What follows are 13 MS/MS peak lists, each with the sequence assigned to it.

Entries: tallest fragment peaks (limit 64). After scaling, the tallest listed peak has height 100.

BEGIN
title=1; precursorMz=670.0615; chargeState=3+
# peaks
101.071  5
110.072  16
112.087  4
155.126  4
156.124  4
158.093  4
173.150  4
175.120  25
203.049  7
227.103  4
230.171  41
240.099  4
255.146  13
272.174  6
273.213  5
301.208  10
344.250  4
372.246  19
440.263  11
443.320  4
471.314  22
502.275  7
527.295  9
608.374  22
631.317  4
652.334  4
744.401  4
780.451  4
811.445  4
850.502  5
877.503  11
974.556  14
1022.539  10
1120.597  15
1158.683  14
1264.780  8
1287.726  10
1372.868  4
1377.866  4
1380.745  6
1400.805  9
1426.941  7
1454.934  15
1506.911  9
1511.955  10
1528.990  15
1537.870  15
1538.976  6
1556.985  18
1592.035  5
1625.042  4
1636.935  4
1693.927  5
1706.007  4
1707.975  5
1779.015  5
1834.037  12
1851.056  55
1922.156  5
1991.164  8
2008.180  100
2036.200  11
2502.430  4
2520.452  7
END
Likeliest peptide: (tmt)-AAVHLEGK(tmt)IEQAQR, firm, 99%
Precursor error: -0.2 ppm; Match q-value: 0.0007; From protein: Vinculin (VCL, P18206); Location: 489-502; Measured neutral mass: 2007.163 Da
Peak annotations:
101.071: imm Q
110.072: imm H
112.087: imm R-NH3
158.093: y1-NH3
175.120: y1
230.171: whole tag
273.213: a1
301.208: b1
344.250: a2
372.246: b2
443.320: a3
471.314: b3
502.275: y4
608.374: b4
631.317: y5
744.401: y6
850.502: b6
1158.683: y8
1264.780: b8
1287.726: y9
1377.866: b9
1400.805: y10
1506.911: b10
1537.870: y11
1636.935: y12
1706.007: b12
1707.975: y13
2008.180: precursor

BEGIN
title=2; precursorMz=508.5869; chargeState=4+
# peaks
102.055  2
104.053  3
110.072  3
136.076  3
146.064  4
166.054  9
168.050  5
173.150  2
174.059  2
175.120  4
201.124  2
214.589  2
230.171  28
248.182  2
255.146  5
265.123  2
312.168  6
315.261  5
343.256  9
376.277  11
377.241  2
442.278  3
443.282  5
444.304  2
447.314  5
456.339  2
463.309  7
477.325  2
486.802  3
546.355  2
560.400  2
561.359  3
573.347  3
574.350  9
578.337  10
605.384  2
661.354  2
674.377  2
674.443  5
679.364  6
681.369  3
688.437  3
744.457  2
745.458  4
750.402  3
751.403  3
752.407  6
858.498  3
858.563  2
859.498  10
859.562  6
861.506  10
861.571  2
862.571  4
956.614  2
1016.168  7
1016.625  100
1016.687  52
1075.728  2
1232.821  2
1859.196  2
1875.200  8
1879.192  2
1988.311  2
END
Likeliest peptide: (tmt)-RLVTTGVLK(tmt)QTK(tmt), good, 90%
Precursor error: +0.0 ppm; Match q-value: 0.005; From protein: Histone H1.0 (H1-0, P07305); Location: 74-85; Measured neutral mass: 2030.318 Da
Peak annotations:
230.171: whole tag
376.277: y1
477.325: y2
605.384: y3
956.614: b7
1016.168: precursor^2
1075.728: y5

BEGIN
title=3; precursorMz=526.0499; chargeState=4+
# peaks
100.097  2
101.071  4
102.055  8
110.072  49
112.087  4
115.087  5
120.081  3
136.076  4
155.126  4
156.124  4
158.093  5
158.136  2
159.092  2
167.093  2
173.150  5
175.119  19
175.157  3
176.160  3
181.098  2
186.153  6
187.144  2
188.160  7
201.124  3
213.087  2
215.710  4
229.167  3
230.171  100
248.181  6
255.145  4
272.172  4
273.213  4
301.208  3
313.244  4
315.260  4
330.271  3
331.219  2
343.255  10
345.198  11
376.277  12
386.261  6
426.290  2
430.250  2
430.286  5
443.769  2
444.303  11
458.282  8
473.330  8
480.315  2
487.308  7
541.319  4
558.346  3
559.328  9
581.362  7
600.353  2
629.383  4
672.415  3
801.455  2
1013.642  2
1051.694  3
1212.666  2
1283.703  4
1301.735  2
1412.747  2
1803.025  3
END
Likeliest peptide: (tmt)-DITLEASRENNK(tmt)PR, firm, 99%
Precursor error: +0.6 ppm; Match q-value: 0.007; From protein: Serine/threonine-protein phosphatase 2A 55 kDa regulatory subunit B alpha isoform (PPP2R2A, P63151); Location: 376-389; Measured neutral mass: 2100.170 Da
Peak annotations:
102.055: imm E
112.087: imm R-NH3
158.093: y1-NH3
175.119: y1
230.171: whole tag
255.145: y2-NH3
272.172: y2
345.198: b1
430.286: a2
458.282: b2
541.319: b3-H2O
559.328: b3
672.415: b4
801.455: b5
1212.666: y8-NH3
1283.703: y9-NH3
1412.747: y10-NH3

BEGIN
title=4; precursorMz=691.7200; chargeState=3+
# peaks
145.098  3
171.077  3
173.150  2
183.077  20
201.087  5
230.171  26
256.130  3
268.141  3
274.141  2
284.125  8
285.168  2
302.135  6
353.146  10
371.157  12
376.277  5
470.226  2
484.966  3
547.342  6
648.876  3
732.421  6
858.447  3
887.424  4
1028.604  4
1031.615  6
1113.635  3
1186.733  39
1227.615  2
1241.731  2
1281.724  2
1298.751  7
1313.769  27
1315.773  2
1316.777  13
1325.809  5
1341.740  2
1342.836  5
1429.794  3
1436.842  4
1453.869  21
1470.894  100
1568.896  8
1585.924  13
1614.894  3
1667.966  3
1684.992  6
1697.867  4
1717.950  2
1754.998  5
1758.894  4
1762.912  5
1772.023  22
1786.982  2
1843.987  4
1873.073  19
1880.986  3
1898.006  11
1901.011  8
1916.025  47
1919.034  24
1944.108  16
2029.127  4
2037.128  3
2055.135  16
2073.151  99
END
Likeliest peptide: (ac)-SATSVDQRPK(tmt)GQGNK(tmt), firm, 99%
Precursor error: +0.1 ppm; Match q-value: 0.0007; From protein: YTH domain-containing family protein 3 (YTHDF3, Q7Z739); Location: 2-16; Measured neutral mass: 2072.138 Da
Peak annotations:
183.077: b2-H2O
201.087: b2
230.171: whole tag
274.141: a3
284.125: b3-H2O
285.168: internal QR
302.135: b3
371.157: b4-H2O
376.277: y1
470.226: b5-H2O
547.342: y3
732.421: y5
887.424: b8
1186.733: y7
1325.809: y8-NH3
1341.740: b10
1342.836: y8
1453.869: y9-NH3
1470.894: y9
1568.896: y10-NH3
1585.924: y10
1667.966: y11-NH3
1684.992: y11
1697.867: b14
1754.998: y12-NH3
1772.023: y12
1873.073: y13
1944.108: y14
2073.151: precursor

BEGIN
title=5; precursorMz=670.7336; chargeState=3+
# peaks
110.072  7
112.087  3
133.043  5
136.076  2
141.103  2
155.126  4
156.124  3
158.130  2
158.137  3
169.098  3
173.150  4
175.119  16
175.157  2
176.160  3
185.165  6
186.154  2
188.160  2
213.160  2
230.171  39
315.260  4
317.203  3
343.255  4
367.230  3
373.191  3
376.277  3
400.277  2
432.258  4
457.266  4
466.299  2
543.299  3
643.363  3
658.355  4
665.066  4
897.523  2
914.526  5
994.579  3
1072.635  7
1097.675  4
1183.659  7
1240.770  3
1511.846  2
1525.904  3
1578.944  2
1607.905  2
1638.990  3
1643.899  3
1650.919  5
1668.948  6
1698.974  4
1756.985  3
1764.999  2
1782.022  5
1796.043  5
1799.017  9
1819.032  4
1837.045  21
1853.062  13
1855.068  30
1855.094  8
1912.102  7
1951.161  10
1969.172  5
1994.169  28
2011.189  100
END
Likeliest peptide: (tmt)-LGPGK(tmt)GEVRPELGSR, good, 90%
Precursor error: +0.1 ppm; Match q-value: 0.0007; From protein: Multifunctional protein CAD (CAD, P27708); Location: 1653-1667; Measured neutral mass: 2009.179 Da
Peak annotations:
112.087: imm R-NH3
175.119: y1
230.171: whole tag
315.260: a1
343.255: b1
400.277: b2
432.258: y4
457.266: y8^2
658.355: y6
665.066: precursor-NH3^3
1097.675: b7
1578.944: b11
1650.919: y14-NH3

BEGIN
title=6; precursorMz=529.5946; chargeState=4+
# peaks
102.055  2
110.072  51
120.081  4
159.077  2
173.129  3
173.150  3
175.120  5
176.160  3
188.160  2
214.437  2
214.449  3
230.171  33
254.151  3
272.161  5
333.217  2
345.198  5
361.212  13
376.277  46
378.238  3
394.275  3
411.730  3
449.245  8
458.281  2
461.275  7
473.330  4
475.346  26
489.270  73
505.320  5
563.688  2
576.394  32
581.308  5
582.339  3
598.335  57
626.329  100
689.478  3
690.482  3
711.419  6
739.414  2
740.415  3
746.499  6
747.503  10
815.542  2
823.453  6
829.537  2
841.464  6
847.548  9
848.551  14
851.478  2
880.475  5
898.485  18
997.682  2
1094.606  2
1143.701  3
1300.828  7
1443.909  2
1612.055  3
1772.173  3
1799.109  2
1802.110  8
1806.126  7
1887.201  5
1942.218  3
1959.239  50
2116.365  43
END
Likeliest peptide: (tmt)-DIK(tmt)PIIK(tmt)DEK(tmt), good, 90%
Precursor error: +0.3 ppm; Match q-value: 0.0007; From protein: Scaffold attachment factor B2 (SAFB2, Q14151); Location: 389-398; Measured neutral mass: 2114.349 Da
Peak annotations:
102.055: imm E
230.171: whole tag
345.198: b1
376.277: y1
458.281: b2
505.320: y2
815.542: b3
1300.828: y7

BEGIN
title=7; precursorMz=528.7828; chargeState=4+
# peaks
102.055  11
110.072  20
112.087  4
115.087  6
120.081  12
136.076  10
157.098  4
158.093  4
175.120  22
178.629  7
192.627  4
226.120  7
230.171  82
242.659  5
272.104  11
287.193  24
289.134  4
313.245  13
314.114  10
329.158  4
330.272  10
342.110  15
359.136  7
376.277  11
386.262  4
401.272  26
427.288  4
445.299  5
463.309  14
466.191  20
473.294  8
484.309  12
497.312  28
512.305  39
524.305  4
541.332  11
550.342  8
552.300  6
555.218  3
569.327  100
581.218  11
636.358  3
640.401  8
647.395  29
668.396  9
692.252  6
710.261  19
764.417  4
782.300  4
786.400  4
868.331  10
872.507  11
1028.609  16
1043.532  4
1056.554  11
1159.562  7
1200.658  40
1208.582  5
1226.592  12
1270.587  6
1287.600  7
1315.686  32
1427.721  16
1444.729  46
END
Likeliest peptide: (tmt)-GPQGVEDGDRPQPSSK(tmt), firm, 99%
Precursor error: +0.4 ppm; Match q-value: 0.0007; From protein: Corrinoid adenosyltransferase MMAB (MMAB, Q96EY8); Location: 36-51; Measured neutral mass: 2111.102 Da
Peak annotations:
102.055: imm E
112.087: imm R-NH3
157.098: internal GV
226.120: internal PQ
230.171: whole tag
287.193: b1
329.158: internal GDR
376.277: y1
445.299: y2-H2O
463.309: y2
484.309: a3
512.305: b3
541.332: a4
550.342: y3
552.300: b4-NH3
569.327: b4
640.401: a5
647.395: y4
668.396: b5
872.507: y6
1028.609: y7
1200.658: y9
1315.686: y10
1444.729: y11

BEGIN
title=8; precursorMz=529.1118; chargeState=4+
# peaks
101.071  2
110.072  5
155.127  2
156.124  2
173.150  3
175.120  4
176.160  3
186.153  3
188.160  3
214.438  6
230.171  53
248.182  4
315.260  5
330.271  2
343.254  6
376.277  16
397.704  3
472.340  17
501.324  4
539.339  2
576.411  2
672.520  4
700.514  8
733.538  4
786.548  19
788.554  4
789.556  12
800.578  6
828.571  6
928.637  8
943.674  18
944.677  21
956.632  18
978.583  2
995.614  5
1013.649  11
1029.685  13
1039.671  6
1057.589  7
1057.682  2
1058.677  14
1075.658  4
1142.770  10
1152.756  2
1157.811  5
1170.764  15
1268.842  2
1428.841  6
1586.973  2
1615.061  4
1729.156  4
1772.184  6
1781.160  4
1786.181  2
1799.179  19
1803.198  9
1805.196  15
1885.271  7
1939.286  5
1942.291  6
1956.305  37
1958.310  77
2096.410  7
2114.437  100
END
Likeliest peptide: (tmt)-LK(tmt)QQTIPLK(tmt)K(tmt), firm, 99%
Precursor error: +0.5 ppm; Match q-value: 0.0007; From protein: HAUS augmin-like complex subunit 1 (HAUS1, Q96CS2); Location: 227-236; Measured neutral mass: 2112.418 Da
Peak annotations:
101.071: imm Q
230.171: whole tag
315.260: a1
343.254: b1
376.277: y1
472.340: y4^2
672.520: a2
700.514: b2
733.538: y2
800.578: a3
828.571: b3
928.637: a4
943.674: y4
944.677: y4 iso1
956.632: b4
1029.685: a5
1039.671: b5-H2O
1057.682: b5
1142.770: a6
1152.756: b6-H2O
1157.811: y6
1170.764: b6
1268.842: y7-NH3

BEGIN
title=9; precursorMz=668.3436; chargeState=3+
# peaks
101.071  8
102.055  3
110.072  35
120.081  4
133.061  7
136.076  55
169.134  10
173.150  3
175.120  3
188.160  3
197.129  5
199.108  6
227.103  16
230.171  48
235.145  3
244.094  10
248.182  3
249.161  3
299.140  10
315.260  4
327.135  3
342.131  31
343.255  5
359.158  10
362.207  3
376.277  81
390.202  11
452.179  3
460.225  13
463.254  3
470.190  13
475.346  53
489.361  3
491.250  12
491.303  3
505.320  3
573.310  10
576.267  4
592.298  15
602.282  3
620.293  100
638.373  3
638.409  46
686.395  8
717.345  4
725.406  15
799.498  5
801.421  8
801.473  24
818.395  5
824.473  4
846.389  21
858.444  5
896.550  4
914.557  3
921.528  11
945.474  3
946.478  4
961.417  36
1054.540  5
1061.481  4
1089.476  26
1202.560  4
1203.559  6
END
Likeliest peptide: (tmt)-C(cam)TEPEDQLYYVK(tmt), firm, 99%
Precursor error: -1.7 ppm; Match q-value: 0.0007; From protein: Probable serine carboxypeptidase CPVL (CPVL, Q9H3G5); Location: 320-331; Measured neutral mass: 2002.009 Da
Peak annotations:
101.071: imm Q
102.055: imm E
136.076: imm Y
199.108: internal EP-CO
227.103: internal EP
230.171: whole tag
244.094: internal DQ
299.140: internal YY-CO
327.135: internal YY
342.131: internal PED
362.207: a1
376.277: y1
390.202: b1
463.254: a2
470.190: internal PEDQ
475.346: y2
491.250: b2
592.298: a3
602.282: b3-H2O
620.293: b3
638.409: y3
717.345: b4
801.473: y4
818.395: a5
846.389: b5
914.557: y5
961.417: b6
1061.481: a7
1089.476: b7
1202.560: b8

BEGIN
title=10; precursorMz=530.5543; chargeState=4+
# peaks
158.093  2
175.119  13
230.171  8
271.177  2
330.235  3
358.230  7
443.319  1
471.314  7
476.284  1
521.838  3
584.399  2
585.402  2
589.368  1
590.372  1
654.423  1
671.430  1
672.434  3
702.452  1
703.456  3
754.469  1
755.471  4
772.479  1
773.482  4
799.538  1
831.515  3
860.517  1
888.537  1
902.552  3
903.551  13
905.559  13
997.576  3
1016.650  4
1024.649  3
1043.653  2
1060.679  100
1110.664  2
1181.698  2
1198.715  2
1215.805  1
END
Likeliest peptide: (tmt)-AMSTTSISSPQPGK(tmt)LR, good, 90%
Precursor error: +0.4 ppm; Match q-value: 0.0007; From protein: Drebrin-like protein (DBNL, Q9UJU6); Location: 267-282; Measured neutral mass: 2118.188 Da
Peak annotations:
158.093: y1-NH3
175.119: y1
230.171: whole tag
271.177: y2-NH3
799.538: y5
1024.649: y7
1181.698: y9-NH3
1198.715: y9

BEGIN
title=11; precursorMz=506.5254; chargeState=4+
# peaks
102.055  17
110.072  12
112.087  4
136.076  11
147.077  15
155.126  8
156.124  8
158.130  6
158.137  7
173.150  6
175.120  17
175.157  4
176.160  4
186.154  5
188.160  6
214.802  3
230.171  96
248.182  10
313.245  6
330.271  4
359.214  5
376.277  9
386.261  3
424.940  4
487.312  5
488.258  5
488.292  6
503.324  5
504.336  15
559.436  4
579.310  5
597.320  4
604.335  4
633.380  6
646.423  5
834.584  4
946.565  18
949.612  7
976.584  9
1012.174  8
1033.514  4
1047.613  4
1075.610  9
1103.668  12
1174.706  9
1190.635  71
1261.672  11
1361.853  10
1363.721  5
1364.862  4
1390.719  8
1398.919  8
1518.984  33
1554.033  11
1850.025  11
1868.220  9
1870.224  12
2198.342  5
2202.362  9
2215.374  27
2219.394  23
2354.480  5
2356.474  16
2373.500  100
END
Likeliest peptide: (tmt)-EETK(tmt)EDAEEK(tmt)Q, firm, 99%
Precursor error: -0.0 ppm; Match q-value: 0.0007; From protein: Ran-specific GTPase-activating protein (RANBP1, P43487); Location: 191-201; Measured neutral mass: 2022.072 Da
Peak annotations:
102.055: imm E
147.077: y1
230.171: whole tag
359.214: b1
487.312: y2-NH3
488.258: b2
504.336: y2
633.380: y3
946.565: b4
1047.613: a5
1075.610: b5
1190.635: b6
1261.672: b7
1390.719: b8

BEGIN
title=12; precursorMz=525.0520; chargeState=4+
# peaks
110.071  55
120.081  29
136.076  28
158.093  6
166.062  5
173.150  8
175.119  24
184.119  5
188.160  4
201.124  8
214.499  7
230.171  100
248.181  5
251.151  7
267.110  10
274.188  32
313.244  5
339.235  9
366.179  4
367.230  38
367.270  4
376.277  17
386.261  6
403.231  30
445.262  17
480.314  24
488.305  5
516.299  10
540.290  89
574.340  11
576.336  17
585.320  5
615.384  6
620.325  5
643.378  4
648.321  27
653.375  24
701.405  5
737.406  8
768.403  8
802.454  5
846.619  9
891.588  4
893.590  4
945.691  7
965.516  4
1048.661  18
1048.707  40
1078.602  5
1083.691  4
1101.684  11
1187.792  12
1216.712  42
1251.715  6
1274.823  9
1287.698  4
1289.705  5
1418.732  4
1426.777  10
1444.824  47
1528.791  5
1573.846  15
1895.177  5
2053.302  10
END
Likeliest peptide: (tmt)-HLYTK(tmt)DIDIHEVR, firm, 99%
Precursor error: +0.2 ppm; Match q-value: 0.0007; From protein: Heterogeneous nuclear ribonucleoprotein U (HNRNPU, Q00839); Location: 348-360; Measured neutral mass: 2096.179 Da
Peak annotations:
110.071: imm H
136.076: imm Y
158.093: y1-NH3
175.119: y1
184.119: b1^2
230.171: whole tag
251.151: internal IH
267.110: internal HE
274.188: y2
339.235: a1
366.179: internal DIH
367.230: b1
403.231: y3
480.314: b2
540.290: y4
574.340: internal TK(tmt)D
615.384: a3
643.378: b3
653.375: y5
701.405: internal K(tmt)DID
737.406: internal YTK(tmt)D
768.403: y6
1101.684: b5
1216.712: b6
1444.824: b8

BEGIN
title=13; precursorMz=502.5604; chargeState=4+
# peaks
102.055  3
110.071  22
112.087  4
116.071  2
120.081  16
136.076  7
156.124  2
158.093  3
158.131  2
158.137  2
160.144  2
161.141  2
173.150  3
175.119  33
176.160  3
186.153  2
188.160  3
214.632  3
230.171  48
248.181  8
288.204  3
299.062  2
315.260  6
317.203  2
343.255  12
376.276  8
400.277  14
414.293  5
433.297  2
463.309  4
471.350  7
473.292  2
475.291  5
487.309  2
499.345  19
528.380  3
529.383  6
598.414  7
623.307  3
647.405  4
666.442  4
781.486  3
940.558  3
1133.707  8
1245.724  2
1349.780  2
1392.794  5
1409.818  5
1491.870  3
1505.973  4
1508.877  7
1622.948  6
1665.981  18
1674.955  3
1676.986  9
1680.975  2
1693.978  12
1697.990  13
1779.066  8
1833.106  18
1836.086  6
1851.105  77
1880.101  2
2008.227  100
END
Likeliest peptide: (tmt)-LGVVFEK(tmt)EK(tmt)DR, firm, 99%
Precursor error: -0.4 ppm; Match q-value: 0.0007; From protein: Phosphatidylinositol 3,4,5-trisphosphate 5-phosphatase 2 (INPPL1, O15357); Location: 377-387; Measured neutral mass: 2006.212 Da
Peak annotations:
102.055: imm E
112.087: imm R-NH3
120.081: imm F
158.093: y1-NH3
175.119: y1
230.171: whole tag
315.260: a1
343.255: b1
400.277: b2
471.350: a3
499.345: b3
598.414: b4
647.405: y3
1133.707: y5
1245.724: y6-NH3
1392.794: y7-NH3
1409.818: y7
1491.870: y8-NH3
1508.877: y8
1833.106: b10

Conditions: The sample under study is from Homo sapiens. Tryptic digestion, TMT 10-plex labelling of eight samples, pooling, basic reversed-phase HPLC into 12 fractions; each fraction analysed directly for proteome and after phosphopeptide enrichment; HCD on Q Exactive HF-X; MaxQuant/Andromeda peak lists. The protease used was trypsin. For these measurements the instrument was Q Exactive HF-X. Fragment peaks have been charge-reduced to 1+ wherever their charge could be determined.